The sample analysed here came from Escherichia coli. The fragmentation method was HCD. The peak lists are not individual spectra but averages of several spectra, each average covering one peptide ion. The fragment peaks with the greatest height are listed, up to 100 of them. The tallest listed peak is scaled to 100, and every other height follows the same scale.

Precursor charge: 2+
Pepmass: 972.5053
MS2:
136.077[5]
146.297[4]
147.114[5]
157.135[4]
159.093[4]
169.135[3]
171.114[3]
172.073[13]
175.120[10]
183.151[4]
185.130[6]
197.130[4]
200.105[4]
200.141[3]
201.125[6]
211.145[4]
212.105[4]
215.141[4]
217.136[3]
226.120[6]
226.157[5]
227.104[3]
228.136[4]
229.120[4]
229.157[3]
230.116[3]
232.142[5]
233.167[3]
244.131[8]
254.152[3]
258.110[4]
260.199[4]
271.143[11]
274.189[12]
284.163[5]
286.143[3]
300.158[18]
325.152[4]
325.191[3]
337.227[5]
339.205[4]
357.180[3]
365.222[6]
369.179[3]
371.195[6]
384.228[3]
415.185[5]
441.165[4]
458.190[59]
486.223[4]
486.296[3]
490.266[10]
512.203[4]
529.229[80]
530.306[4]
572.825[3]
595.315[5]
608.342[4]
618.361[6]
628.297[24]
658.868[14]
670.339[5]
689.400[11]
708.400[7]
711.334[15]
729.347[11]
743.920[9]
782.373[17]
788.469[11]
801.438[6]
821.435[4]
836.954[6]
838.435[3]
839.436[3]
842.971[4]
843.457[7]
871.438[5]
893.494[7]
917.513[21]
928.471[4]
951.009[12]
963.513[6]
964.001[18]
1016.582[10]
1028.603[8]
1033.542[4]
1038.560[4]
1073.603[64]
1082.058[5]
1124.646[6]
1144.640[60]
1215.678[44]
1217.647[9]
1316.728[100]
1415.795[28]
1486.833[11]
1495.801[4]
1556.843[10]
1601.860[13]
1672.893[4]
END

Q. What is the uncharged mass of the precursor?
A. It comes to 1942.996 Da, via (m/z − 1.00728) × 2.

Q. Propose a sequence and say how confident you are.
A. (carb)-DIADAVTAAGVEVAKSEVR
Probability correct: 99%
Alternatives: none

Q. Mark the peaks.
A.
mz,ion
157.135,int. IA-CO
171.114,int. AV
175.120,y1
185.130,int. IA
200.105,int. AAG
200.141,int. AK
201.125,int. VT
228.136,int. AGV
229.120,int. VE
244.131,a2
258.110,int. ADA
274.189,y2
286.143,int. DAV
300.158,int. IAD
325.152,b3-H2O
357.180,int. ADAV
371.195,int. IADA
458.190,b4
490.266,y4
529.229,b5
572.825,y11(2+)
608.342,y12(2+)
618.361,y5
628.297,b6
658.868,y13(2+)
689.400,y6
708.400,y14(2+)
711.334,b7-H2O
729.347,b7
743.920,y15(2+)
782.373,b8-H2O
788.469,y7
801.438,y16(2+)
836.954,y17(2+)
893.494,y18(2+)
917.513,y8
963.513,p-H2O(2+)
964.001,p-NH3(2+)
1016.582,y9
1073.603,y10
1144.640,y11
1215.678,y12
1316.728,y13
1415.795,y14
1486.833,y15
1601.860,y16
1672.893,y17